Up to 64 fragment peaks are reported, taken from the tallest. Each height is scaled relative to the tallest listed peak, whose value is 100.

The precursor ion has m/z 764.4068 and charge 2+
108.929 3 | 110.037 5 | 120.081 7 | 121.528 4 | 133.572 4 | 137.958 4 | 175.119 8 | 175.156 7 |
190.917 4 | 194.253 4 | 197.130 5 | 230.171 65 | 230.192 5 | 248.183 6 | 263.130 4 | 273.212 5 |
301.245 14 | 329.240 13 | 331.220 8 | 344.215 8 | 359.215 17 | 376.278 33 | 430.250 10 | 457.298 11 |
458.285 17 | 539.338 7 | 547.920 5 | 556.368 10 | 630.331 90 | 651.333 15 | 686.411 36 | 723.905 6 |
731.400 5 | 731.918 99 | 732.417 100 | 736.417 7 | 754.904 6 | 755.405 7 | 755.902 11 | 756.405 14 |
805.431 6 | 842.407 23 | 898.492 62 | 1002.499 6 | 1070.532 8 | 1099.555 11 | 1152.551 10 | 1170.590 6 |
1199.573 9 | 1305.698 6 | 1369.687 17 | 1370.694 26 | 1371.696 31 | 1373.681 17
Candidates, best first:
1. [TMT6plex]-VEGDPDFYK[TMT6plex]	0.99
Calculated mass: 1526.8023 Da
Explained intensity: 46%
Backbone bonds with an ion: 6 of 8
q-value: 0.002
Observed mass: 1526.799 Da
Stretches of unproven order: G3-D4, P5-D6
Fragment matches:
120.081,imm. F
230.171,intact tag
301.245,a1
329.240,b1
376.278,y1
458.285,b2
539.338,y2
630.331,b4
686.411,y3
755.405,p-H2O 2+
755.902,p-NH3 2+
756.405,p-NH3 2+ M+1
842.407,b6
898.492,y5
1070.532,y7
1152.551,b8
1199.573,y8

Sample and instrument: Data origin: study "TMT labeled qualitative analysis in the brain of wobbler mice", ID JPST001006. The sample analysed here came from Mus musculus. Recorded for this sample: material: brain; tmt mix: wobbler and wild type; fraction: 5. Cleavage enzyme: trypsin. The instrument in this experiment was Q Exactive.